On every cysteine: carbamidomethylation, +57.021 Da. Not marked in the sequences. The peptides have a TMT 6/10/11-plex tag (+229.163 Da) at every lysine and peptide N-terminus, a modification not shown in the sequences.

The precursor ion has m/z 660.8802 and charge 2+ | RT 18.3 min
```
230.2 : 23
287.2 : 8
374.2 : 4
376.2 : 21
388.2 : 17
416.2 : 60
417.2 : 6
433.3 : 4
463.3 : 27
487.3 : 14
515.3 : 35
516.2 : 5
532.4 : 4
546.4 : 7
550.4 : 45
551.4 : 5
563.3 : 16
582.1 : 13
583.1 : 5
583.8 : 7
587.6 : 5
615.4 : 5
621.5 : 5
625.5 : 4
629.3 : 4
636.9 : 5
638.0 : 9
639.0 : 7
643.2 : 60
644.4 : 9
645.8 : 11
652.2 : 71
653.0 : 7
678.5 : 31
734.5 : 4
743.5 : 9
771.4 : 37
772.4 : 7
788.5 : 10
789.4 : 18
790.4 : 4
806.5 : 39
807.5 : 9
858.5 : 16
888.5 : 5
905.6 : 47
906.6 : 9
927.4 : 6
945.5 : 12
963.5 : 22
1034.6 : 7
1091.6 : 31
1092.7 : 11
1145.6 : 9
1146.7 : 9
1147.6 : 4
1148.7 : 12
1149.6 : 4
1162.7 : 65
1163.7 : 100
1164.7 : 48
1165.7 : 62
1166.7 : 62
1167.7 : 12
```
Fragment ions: 287.2 [b1] | 376.2 [y1] | 388.2 [a2] | 416.2 [b2] | 417.2 [b2 iso1] | 463.3 [y2] | 487.3 [a3] | 515.3 [b3] | 516.2 [b3 iso1] | 532.4 [y3-H2O] | 550.4 [y3] | 551.4 [y3 iso1] | 615.4 [a4] | 625.5 [b4-H2O] | 643.2 [b4] | 644.4 [b4 iso1] | 652.2 [p-H2O^2+] | 678.5 [y4] | 743.5 [a5] | 771.4 [b5] | 772.4 [b5 iso1] | 788.5 [y5-H2O] | 789.4 [y5-NH3] | 790.4 [y5-NH3 iso1] | 806.5 [y5] | 807.5 [y5 iso1] | 858.5 [b6] | 888.5 [y6-NH3] | 905.6 [y6] | 906.6 [y6 iso1] | 927.4 [b7-H2O] | 945.5 [b7] | 1034.6 [y7]
Putative IDs: {"GEVQQSSK": "confident"}
Formula: C50[13C]8H99N13[15N]2O19
Mass error: +0.6 ppm
Backbone bonds with an ion: 7 of 7
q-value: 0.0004
Protein: Cingulin (Cgn, P59242)
Position in protein: 403-410
Species: Mus musculus
Precursor neutral mass: 1319.746 Da
Order not shown by the fragments: none

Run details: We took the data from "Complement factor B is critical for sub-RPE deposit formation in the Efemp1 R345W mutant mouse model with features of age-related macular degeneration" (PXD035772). The sample originates from Mus musculus. The enzyme used for digestion was trypsin. Spectra were recorded on Orbitrap Fusion Lumos using CID fragmentation. Fragment m/z values are accurate only to about 0.5.